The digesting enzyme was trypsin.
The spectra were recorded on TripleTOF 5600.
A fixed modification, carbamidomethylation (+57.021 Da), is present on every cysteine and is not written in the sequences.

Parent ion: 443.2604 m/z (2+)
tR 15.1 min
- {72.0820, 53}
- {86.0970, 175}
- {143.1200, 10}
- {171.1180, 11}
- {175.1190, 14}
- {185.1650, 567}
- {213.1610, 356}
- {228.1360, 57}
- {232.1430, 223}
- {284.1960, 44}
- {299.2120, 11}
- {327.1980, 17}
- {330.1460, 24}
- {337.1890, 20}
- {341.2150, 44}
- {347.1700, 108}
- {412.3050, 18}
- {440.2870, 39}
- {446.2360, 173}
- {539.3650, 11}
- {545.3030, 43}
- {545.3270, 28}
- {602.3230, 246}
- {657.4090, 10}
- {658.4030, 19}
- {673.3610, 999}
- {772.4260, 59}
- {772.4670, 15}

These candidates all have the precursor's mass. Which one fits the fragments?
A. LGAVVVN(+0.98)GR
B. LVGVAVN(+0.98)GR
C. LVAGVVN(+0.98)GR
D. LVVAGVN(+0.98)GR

C, namely LVAGVVN(+0.98)GR. Matches (b and y ions) = 9 for A, 10 for B, 14 for C and 10 for D.

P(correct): 0.99
Assigned peaks:
y7	673.3610
a2	185.1650
b2	213.1610
y6	602.3230
y2	232.1430
immonium L/I	86.0970
y4	446.2360
y3	347.1700
y8	772.4260
internal VAG	228.1360
immonium V	72.0820
b4	341.2150
b3	284.1960
y5	545.3030
b5	440.2870
y3-17	330.1460
y7(2+)	337.1890
y1	175.1190
b6	539.3650